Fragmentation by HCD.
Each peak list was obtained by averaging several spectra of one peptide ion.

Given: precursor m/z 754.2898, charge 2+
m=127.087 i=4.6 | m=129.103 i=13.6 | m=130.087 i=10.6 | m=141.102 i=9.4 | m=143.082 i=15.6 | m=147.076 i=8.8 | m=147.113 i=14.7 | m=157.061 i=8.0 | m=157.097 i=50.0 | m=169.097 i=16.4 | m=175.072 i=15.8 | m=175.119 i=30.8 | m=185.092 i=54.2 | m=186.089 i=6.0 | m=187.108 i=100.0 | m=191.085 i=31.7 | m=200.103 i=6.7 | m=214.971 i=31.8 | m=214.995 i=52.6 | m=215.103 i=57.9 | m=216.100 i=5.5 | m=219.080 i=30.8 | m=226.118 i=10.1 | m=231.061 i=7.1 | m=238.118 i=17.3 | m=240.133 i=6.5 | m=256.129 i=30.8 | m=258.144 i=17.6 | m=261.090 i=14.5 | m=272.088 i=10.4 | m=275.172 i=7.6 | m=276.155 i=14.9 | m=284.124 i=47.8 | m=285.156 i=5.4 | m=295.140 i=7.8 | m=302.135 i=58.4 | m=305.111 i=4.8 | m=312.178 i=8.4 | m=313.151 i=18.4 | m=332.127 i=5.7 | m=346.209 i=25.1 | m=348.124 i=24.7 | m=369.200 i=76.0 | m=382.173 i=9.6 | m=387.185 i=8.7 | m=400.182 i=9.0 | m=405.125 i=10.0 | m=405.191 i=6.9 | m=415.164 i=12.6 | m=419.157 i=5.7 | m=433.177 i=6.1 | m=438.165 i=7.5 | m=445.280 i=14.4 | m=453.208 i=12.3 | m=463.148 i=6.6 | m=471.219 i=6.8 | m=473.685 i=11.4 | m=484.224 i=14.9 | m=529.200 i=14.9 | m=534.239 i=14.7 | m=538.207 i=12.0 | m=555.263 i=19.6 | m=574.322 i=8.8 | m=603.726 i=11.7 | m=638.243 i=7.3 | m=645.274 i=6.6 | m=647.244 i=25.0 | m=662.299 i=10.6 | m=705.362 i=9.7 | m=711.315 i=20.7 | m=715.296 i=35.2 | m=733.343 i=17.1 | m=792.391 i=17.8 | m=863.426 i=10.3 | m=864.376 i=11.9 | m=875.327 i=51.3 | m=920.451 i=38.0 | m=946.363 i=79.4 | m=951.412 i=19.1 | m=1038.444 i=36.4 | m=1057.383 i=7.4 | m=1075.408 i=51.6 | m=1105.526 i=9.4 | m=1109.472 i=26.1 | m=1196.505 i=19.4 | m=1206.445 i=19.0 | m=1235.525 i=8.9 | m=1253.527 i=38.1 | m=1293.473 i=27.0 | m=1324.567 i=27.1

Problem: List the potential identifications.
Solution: DVSMEAC[Carbamidomethyl]C[Carbamidomethyl]ADGHR - 99%

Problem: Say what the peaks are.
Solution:
175.119,y1
187.108,a2
191.085,int(SM-CO)
215.103,b2
219.080,int(SM)
261.090,int(ME)
284.124,b3-H2O
302.135,b3
312.178,y2
332.127,int(MEA)
348.124,int(SME)
369.200,y3
415.164,b4-H2O
419.157,int(SMEA)
433.177,b4
438.165,y7^2
463.148,int(AC[Carbamidomethyl]C[Carbamidomethyl]A)
473.685,y8^2
484.224,y4
529.200,y9-H2O^2
538.207,y9^2
555.263,y5
603.726,y10^2
638.243,y11-H2O^2
647.244,y11^2
715.296,y6
875.327,y7
946.363,y8
1075.408,y9
1206.445,y10
1293.473,y11

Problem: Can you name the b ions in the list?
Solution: b2, b3 and b4.

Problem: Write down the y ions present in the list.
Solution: y1, y2, y3, y4, y5, y6, y7, y8, y9, y10 and y11.